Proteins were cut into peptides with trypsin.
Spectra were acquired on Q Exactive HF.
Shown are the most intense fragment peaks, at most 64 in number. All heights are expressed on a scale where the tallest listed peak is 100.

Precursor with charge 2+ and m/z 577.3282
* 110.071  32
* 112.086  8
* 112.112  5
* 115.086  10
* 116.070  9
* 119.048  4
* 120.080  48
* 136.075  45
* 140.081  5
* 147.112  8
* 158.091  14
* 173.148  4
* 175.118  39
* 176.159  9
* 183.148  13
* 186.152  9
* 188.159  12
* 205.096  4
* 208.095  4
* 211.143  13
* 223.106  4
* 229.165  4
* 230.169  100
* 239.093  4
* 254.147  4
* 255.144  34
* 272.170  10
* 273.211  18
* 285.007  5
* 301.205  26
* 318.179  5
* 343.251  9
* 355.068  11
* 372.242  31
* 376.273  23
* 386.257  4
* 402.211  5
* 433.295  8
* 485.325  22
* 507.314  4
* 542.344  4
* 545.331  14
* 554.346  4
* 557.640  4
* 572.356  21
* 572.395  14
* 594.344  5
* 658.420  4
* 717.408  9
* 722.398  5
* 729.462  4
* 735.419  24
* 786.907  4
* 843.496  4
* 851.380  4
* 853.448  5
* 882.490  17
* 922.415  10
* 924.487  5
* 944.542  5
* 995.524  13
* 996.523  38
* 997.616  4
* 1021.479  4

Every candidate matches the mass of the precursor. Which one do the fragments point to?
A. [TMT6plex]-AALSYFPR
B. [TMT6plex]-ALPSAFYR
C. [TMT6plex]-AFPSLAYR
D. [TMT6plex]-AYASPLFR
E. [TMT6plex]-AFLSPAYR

A. Matches among the b and y ions: 9 for A, 3 for B, 4 for C, 3 for D and 3 for E.

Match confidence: very high, 99%
Fragment assignments: 112.086 (imm(R-NH3)); 120.080 (imm(F)); 136.075 (imm(Y)); 158.091 (y(1)-NH3); 175.118 (y(1)); 230.169 (intact tag); 255.144 (y(2)-NH3); 272.170 (y(2)); 273.211 (a(1)); 301.205 (b(1)); 372.242 (b(2)); 402.211 (y(3)-NH3); 485.325 (b(3)); 554.346 (b(4)-H2O); 572.356 (b(4)); 717.408 (b(5)-H2O); 735.419 (b(5)); 853.448 (y(7)); 882.490 (b(6))